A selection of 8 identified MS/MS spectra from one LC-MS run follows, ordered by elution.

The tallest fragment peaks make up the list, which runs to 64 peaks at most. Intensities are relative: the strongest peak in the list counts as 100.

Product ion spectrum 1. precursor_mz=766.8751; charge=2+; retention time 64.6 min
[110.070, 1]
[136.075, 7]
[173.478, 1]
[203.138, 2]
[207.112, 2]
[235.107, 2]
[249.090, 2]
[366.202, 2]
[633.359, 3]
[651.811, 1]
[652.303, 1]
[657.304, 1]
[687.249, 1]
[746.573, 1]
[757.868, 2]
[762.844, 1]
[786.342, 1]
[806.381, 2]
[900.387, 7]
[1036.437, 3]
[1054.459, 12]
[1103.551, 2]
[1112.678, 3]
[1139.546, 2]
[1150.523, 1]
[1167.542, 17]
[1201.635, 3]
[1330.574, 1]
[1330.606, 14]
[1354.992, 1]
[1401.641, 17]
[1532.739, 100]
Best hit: TM(ox)IGTHENPGLYAL (prob. 99%)
Chemical formula: C67H105N17O22S
Calculated mass: 1531.7341 Da
Precursor mass error: +1.0 ppm
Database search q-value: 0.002
Order not fixed by the main ion series: T1-M2, I3-H6, P9-G10
Fragment matches:
[110.070, 1] "H immonium"
[136.075, 7] "Y immonium"
[173.478, 1] "none"
[203.138, 2] "y_2"
[207.112, 2] "internal-YA-CO"
[235.107, 2] "internal-YA"
[249.090, 2] "b_2"
[366.202, 2] "y_3"
[633.359, 3] "y_6"
[651.811, 1] "none"
[652.303, 1] "none"
[657.304, 1] "b_6"
[687.249, 1] "none"
[746.573, 1] "none"
[757.868, 2] "parent-H2O 2+"
[762.844, 1] "none"
[786.342, 1] "b_7"
[806.381, 2] "none"
[900.387, 7] "b_8"
[1036.437, 3] "none"
[1054.459, 12] "b_10"
[1103.551, 2] "b_11-CH4SO"
[1112.678, 3] "none"
[1139.546, 2] "a_11"
[1150.523, 1] "b_11-NH3"
[1167.542, 17] "b_11"
[1201.635, 3] "none"
[1330.574, 1] "none"
[1330.606, 14] "b_12"
[1354.992, 1] "none"
[1401.641, 17] "b_13"
[1532.739, 100] "parent"

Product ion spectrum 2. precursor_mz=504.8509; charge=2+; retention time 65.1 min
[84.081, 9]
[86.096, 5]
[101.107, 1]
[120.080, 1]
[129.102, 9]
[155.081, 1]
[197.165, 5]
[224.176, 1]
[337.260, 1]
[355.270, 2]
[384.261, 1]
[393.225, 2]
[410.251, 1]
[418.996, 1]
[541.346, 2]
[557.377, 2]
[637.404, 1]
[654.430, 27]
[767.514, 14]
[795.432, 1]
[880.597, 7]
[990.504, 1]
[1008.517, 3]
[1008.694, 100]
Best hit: KILPGVRII (prob. 99%)
Chemical formula: C48H89N13O10
Calculated mass: 1007.6855 Da
Precursor mass error: +1.7 ppm
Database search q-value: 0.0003
Order not fixed by the main ion series: G5-I9
Fragment matches:
[84.081, 9] "K-NH3 immonium"
[86.096, 5] "L/I immonium"
[101.107, 1] "a_1"
[120.080, 1] "none"
[129.102, 9] "none"
[155.081, 1] "none"
[197.165, 5] "none"
[224.176, 1] "b_2-H2O"
[337.260, 1] "b_3-H2O"
[355.270, 2] "b_3"
[384.261, 1] "y_7 2+"
[393.225, 2] "none"
[410.251, 1] "internal-PGVR"
[418.996, 1] "none"
[541.346, 2] "none"
[557.377, 2] "y_5"
[637.404, 1] "y_6-NH3"
[654.430, 27] "y_6"
[767.514, 14] "y_7"
[795.432, 1] "none"
[880.597, 7] "y_8"
[990.504, 1] "none"
[1008.517, 3] "none"
[1008.694, 100] "parent"

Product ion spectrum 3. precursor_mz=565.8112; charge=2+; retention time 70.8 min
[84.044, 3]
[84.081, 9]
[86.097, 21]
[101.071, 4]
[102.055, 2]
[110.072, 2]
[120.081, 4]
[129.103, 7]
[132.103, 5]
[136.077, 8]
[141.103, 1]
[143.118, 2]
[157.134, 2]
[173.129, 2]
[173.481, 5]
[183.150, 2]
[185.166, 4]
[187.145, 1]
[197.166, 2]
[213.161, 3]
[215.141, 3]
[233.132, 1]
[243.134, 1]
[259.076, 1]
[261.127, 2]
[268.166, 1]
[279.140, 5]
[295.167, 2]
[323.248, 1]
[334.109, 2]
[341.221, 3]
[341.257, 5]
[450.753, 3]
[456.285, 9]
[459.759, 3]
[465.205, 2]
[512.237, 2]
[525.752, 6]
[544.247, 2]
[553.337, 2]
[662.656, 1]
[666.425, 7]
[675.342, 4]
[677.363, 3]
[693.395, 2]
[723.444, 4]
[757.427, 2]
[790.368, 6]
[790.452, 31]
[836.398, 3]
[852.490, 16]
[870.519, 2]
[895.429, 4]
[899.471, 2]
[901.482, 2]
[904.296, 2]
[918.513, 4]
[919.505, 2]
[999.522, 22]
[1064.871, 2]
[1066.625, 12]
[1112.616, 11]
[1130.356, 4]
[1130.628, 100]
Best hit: KLVDPLGEM(ox)L (prob. 99%)
Chemical formula: C50H87N11O16S
Calculated mass: 1129.6053 Da
Precursor mass error: +2.3 ppm
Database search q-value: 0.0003
Order not fixed by the main ion series: K1-V3
Fragment matches:
[84.044, 3] "E-H2O immonium"
[84.081, 9] "K-NH3 immonium"
[86.097, 21] "L/I immonium"
[101.071, 4] "none"
[102.055, 2] "E immonium"
[110.072, 2] "none"
[120.081, 4] "none"
[129.103, 7] "none"
[132.103, 5] "y_1"
[136.077, 8] "none"
[141.103, 1] "none"
[143.118, 2] "none"
[157.134, 2] "none"
[173.129, 2] "none"
[173.481, 5] "none"
[183.150, 2] "none"
[185.166, 4] "none"
[187.145, 1] "none"
[197.166, 2] "none"
[213.161, 3] "none"
[215.141, 3] "y_2-CH4SO"
[233.132, 1] "none"
[243.134, 1] "none"
[259.076, 1] "none"
[261.127, 2] "y_2-H2O"
[268.166, 1] "b_5-H2O 2+"
[279.140, 5] "y_2"
[295.167, 2] "none"
[323.248, 1] "b_3-H2O"
[334.109, 2] "internal-GEM(ox)"
[341.221, 3] "none"
[341.257, 5] "b_3"
[450.753, 3] "none"
[456.285, 9] "b_4"
[459.759, 3] "none"
[465.205, 2] "y_4"
[512.237, 2] "none"
[525.752, 6] "none"
[544.247, 2] "internal-PLGEM(ox)"
[553.337, 2] "b_5"
[662.656, 1] "none"
[666.425, 7] "b_6"
[675.342, 4] "y_6"
[677.363, 3] "none"
[693.395, 2] "none"
[723.444, 4] "b_7"
[757.427, 2] "none"
[790.368, 6] "y_7"
[790.452, 31] "none"
[836.398, 3] "none"
[852.490, 16] "b_8"
[870.519, 2] "none"
[895.429, 4] "none"
[899.471, 2] "none"
[901.482, 2] "none"
[904.296, 2] "none"
[918.513, 4] "none"
[919.505, 2] "none"
[999.522, 22] "b_9"
[1064.871, 2] "none"
[1066.625, 12] "none"
[1112.616, 11] "none"
[1130.356, 4] "none"
[1130.628, 100] "none"
Probably mixed in: VLQPYLREL, 2+, precursor 565.83. Ions: b_2 213.161, b_3 341.221, y_5 693.395, y_6 790.452, y_7 918.513

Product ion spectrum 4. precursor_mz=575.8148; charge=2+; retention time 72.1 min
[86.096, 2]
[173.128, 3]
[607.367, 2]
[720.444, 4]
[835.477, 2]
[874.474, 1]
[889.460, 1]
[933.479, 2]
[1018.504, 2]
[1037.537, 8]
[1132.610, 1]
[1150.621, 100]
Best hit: SLDDIRRYL (prob. 90%)
Chemical formula: C50H83N15O16
Calculated mass: 1149.6142 Da
Precursor mass error: +0.7 ppm
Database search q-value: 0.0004
Order not fixed by the main ion series: S1-D3, R6-L9
Fragment matches:
[86.096, 2] "L/I immonium"
[173.128, 3] "a_2"
[607.367, 2] "y_4"
[720.444, 4] "y_5"
[835.477, 2] "y_6"
[874.474, 1] "none"
[889.460, 1] "none"
[933.479, 2] "y_7-NH3"
[1018.504, 2] "none"
[1037.537, 8] "none"
[1132.610, 1] "none"
[1150.621, 100] "parent"

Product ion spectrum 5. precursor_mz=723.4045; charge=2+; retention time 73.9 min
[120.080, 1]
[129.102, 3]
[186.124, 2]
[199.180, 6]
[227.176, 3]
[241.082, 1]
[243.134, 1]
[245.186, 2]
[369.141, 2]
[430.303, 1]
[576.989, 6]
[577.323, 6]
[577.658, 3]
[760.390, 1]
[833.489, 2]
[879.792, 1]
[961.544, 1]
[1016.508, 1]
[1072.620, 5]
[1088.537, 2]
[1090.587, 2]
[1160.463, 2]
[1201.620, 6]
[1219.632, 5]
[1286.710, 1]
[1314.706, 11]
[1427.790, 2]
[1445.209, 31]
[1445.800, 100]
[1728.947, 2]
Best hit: LLEEQFQQGKLL (prob. 99%)
Chemical formula: C66H108N16O20
Calculated mass: 1444.7926 Da
Precursor mass error: +1.3 ppm
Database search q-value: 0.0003
Order not fixed by the main ion series: G9-K10
Fragment matches:
[120.080, 1] "F immonium"
[129.102, 3] "none"
[186.124, 2] "none"
[199.180, 6] "a_2"
[227.176, 3] "b_2"
[241.082, 1] "none"
[243.134, 1] "none"
[245.186, 2] "y_2"
[369.141, 2] "none"
[430.303, 1] "y_4"
[576.989, 6] "none"
[577.323, 6] "none"
[577.658, 3] "none"
[760.390, 1] "b_6"
[833.489, 2] "y_7"
[879.792, 1] "none"
[961.544, 1] "y_8"
[1016.508, 1] "b_8"
[1072.620, 5] "none"
[1088.537, 2] "none"
[1090.587, 2] "y_9"
[1160.463, 2] "none"
[1201.620, 6] "b_10"
[1219.632, 5] "y_10"
[1286.710, 1] "a_11"
[1314.706, 11] "b_11"
[1427.790, 2] "none"
[1445.209, 31] "none"
[1445.800, 100] "parent"
[1728.947, 2] "none"

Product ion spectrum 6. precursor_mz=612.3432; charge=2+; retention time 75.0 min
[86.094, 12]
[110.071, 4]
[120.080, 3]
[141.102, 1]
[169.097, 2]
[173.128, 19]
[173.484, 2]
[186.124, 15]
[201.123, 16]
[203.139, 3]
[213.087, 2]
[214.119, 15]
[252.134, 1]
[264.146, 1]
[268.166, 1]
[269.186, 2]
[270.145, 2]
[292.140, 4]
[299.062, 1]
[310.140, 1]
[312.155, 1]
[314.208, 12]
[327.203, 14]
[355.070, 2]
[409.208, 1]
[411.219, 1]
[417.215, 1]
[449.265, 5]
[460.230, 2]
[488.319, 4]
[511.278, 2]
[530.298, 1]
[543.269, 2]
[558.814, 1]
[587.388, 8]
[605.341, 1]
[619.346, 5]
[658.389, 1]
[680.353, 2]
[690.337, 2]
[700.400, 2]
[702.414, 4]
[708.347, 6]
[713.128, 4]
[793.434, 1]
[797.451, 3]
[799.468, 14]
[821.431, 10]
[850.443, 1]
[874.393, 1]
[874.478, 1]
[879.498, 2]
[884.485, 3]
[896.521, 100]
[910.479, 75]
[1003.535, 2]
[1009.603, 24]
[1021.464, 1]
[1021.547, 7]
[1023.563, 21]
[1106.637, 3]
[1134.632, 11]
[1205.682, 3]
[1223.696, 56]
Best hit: SIIPGHPATFLA (prob. 99%)
Chemical formula: C58H90N14O15
Calculated mass: 1222.6710 Da
Precursor mass error: +0.7 ppm
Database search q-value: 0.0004
Order not fixed by the main ion series: S1-I2, P4-H6, P7-T9
Fragment matches:
[86.094, 12] "none"
[110.071, 4] "H immonium"
[120.080, 3] "F immonium"
[141.102, 1] "none"
[169.097, 2] "none"
[173.128, 19] "a_2"
[173.484, 2] "none"
[186.124, 15] "none"
[201.123, 16] "b_2"
[203.139, 3] "y_2"
[213.087, 2] "none"
[214.119, 15] "none"
[252.134, 1] "internal-PAT-H2O"
[264.146, 1] "none"
[268.166, 1] "internal-IPG"
[269.186, 2] "none"
[270.145, 2] "internal-PAT"
[292.140, 4] "internal-PGH"
[299.062, 1] "none"
[310.140, 1] "none"
[312.155, 1] "none"
[314.208, 12] "b_3"
[327.203, 14] "none"
[355.070, 2] "none"
[409.208, 1] "none"
[411.219, 1] "none"
[417.215, 1] "internal-PATF"
[449.265, 5] "none"
[460.230, 2] "internal-PGHPA"
[488.319, 4] "none"
[511.278, 2] "b_10 2+"
[530.298, 1] "internal-PATFL"
[543.269, 2] "none"
[558.814, 1] "b_11-H2O 2+"
[587.388, 8] "none"
[605.341, 1] "b_6"
[619.346, 5] "y_6"
[658.389, 1] "none"
[680.353, 2] "none"
[690.337, 2] "none"
[700.400, 2] "none"
[702.414, 4] "none"
[708.347, 6] "none"
[713.128, 4] "none"
[793.434, 1] "none"
[797.451, 3] "none"
[799.468, 14] "none"
[821.431, 10] "none"
[850.443, 1] "none"
[874.393, 1] "none"
[874.478, 1] "b_9"
[879.498, 2] "none"
[884.485, 3] "none"
[896.521, 100] "none"
[910.479, 75] "y_9"
[1003.535, 2] "b_10-H2O"
[1009.603, 24] "none"
[1021.464, 1] "none"
[1021.547, 7] "b_10"
[1023.563, 21] "y_10"
[1106.637, 3] "a_11"
[1134.632, 11] "b_11"
[1205.682, 3] "none"
[1223.696, 56] "none"
Probably mixed in: NVLPPDVLTRV, 2+, precursor 611.86. Ions: b_2 214.119, b_3 327.203, y_4 488.319, y_5 587.388, y_6 702.414, y_7 799.468, y_8 896.521, y_9 1009.603

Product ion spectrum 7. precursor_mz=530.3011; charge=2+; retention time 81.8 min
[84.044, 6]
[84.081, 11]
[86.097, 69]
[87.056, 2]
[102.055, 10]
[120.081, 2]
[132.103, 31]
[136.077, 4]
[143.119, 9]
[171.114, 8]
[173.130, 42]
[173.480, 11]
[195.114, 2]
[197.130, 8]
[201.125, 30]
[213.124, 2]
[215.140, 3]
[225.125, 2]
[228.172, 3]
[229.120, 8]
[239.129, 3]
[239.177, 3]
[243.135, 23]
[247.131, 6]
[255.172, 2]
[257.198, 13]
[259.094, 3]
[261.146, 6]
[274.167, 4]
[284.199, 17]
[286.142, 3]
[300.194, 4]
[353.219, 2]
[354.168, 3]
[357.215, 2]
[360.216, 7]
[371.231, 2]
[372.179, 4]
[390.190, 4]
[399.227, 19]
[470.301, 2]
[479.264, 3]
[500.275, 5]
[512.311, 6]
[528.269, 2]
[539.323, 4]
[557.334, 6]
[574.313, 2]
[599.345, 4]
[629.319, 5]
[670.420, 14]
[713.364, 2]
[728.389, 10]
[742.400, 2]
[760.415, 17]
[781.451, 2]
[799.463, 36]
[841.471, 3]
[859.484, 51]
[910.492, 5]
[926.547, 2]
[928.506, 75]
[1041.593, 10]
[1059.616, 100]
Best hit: SLVKELEEL (prob. 99%)
Chemical formula: C47H82N10O17
Calculated mass: 1058.5859 Da
Precursor mass error: +1.6 ppm
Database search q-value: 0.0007
Order not fixed by the main ion series: S1-L2, K4-E5
Fragment matches:
[84.044, 6] "E-H2O immonium"
[84.081, 11] "K-NH3 immonium"
[86.097, 69] "L/I immonium"
[87.056, 2] "none"
[102.055, 10] "E immonium"
[120.081, 2] "none"
[132.103, 31] "y_1"
[136.077, 4] "none"
[143.119, 9] "none"
[171.114, 8] "none"
[173.130, 42] "a_2"
[173.480, 11] "none"
[195.114, 2] "none"
[197.130, 8] "none"
[201.125, 30] "b_2"
[213.124, 2] "none"
[215.140, 3] "none"
[225.125, 2] "none"
[228.172, 3] "internal-VK"
[229.120, 8] "none"
[239.129, 3] "none"
[239.177, 3] "none"
[243.135, 23] "y_2-H2O"
[247.131, 6] "none"
[255.172, 2] "none"
[257.198, 13] "none"
[259.094, 3] "internal-EE"
[261.146, 6] "y_2"
[274.167, 4] "none"
[284.199, 17] "none"
[286.142, 3] "none"
[300.194, 4] "b_3"
[353.219, 2] "internal-KEL-H2O"
[354.168, 3] "none"
[357.215, 2] "internal-VKE"
[360.216, 7] "none"
[371.231, 2] "internal-KEL"
[372.179, 4] "y_3-H2O"
[390.190, 4] "y_3"
[399.227, 19] "none"
[470.301, 2] "internal-LVKE"
[479.264, 3] "none"
[500.275, 5] "internal-KELE"
[512.311, 6] "none"
[528.269, 2] "none"
[539.323, 4] "b_5-H2O"
[557.334, 6] "b_5"
[574.313, 2] "none"
[599.345, 4] "none"
[629.319, 5] "none"
[670.420, 14] "b_6"
[713.364, 2] "none"
[728.389, 10] "none"
[742.400, 2] "y_6-H2O"
[760.415, 17] "y_6"
[781.451, 2] "b_7-H2O"
[799.463, 36] "b_7"
[841.471, 3] "y_7-H2O"
[859.484, 51] "y_7"
[910.492, 5] "b_8-H2O"
[926.547, 2] "none"
[928.506, 75] "b_8"
[1041.593, 10] "none"
[1059.616, 100] "none"

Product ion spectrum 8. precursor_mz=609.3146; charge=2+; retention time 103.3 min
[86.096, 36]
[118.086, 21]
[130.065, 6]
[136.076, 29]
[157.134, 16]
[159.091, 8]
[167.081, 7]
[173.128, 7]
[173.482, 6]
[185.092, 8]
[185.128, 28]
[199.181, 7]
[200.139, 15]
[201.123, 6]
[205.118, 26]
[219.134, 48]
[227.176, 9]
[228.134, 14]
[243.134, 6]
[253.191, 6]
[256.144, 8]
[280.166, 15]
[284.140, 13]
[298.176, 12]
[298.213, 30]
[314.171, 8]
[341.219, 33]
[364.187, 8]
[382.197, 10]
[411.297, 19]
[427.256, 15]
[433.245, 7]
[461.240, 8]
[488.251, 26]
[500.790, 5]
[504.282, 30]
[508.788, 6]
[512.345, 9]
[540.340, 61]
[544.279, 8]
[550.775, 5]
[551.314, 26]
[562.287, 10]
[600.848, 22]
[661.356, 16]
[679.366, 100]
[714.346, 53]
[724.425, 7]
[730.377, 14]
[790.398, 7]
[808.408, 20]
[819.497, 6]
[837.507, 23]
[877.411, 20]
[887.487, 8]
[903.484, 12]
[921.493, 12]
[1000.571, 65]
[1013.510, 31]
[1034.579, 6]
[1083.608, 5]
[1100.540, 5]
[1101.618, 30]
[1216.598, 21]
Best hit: NLLYPEPWSV (prob. 99%)
Chemical formula: C59H84N12O16
Calculated mass: 1216.6128 Da
Precursor mass error: +1.5 ppm
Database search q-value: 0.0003
Order not fixed by the main ion series: N1-L2, P5-E6, P7-W8
Fragment matches:
[86.096, 36] "L/I immonium"
[118.086, 21] "y_1"
[130.065, 6] "none"
[136.076, 29] "Y immonium"
[157.134, 16] "none"
[159.091, 8] "W immonium"
[167.081, 7] "none"
[173.128, 7] "none"
[173.482, 6] "none"
[185.092, 8] "none"
[185.128, 28] "none"
[199.181, 7] "none"
[200.139, 15] "a_2"
[201.123, 6] "none"
[205.118, 26] "y_2"
[219.134, 48] "none"
[227.176, 9] "none"
[228.134, 14] "b_2"
[243.134, 6] "none"
[253.191, 6] "none"
[256.144, 8] "none"
[280.166, 15] "none"
[284.140, 13] "none"
[298.176, 12] "none"
[298.213, 30] "none"
[314.171, 8] "none"
[341.219, 33] "b_3"
[364.187, 8] "none"
[382.197, 10] "none"
[411.297, 19] "none"
[427.256, 15] "none"
[433.245, 7] "none"
[461.240, 8] "none"
[488.251, 26] "y_4"
[500.790, 5] "none"
[504.282, 30] "b_4"
[508.788, 6] "none"
[512.345, 9] "none"
[540.340, 61] "none"
[544.279, 8] "none"
[550.775, 5] "none"
[551.314, 26] "none"
[562.287, 10] "none"
[600.848, 22] "none"
[661.356, 16] "none"
[679.366, 100] "none"
[714.346, 53] "y_6"
[724.425, 7] "none"
[730.377, 14] "b_6"
[790.398, 7] "none"
[808.408, 20] "none"
[819.497, 6] "none"
[837.507, 23] "none"
[877.411, 20] "y_7"
[887.487, 8] "none"
[903.484, 12] "none"
[921.493, 12] "none"
[1000.571, 65] "none"
[1013.510, 31] "b_8"
[1034.579, 6] "none"
[1083.608, 5] "none"
[1100.540, 5] "b_9"
[1101.618, 30] "none"
[1216.598, 21] "none"
Probably mixed in: ALILEPSLYTV, 2+, precursor 609.85. Ions: b_2 185.128, y_2 219.134, b_3 298.213, y_3 382.197, b_4 411.297, b_5 540.340, y_6 679.366, b_7 724.425, y_7 808.408, b_8 837.507, y_8 921.493, b_9 1000.571, y_9 1034.579, b_10 1101.618

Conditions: Sample: Homo sapiens. Recorded for this sample: run type: fraction series; strain: SK-N-MC expressing HLA-A*02:01; material: cells; health: Ewing sarcoma; treatment: untreated; extract: HLA class I peptides (bb7.2 immunoprecipitation); fraction: 5. These are peptides measured without any protease digest. Mass spectrometer: Orbitrap Fusion.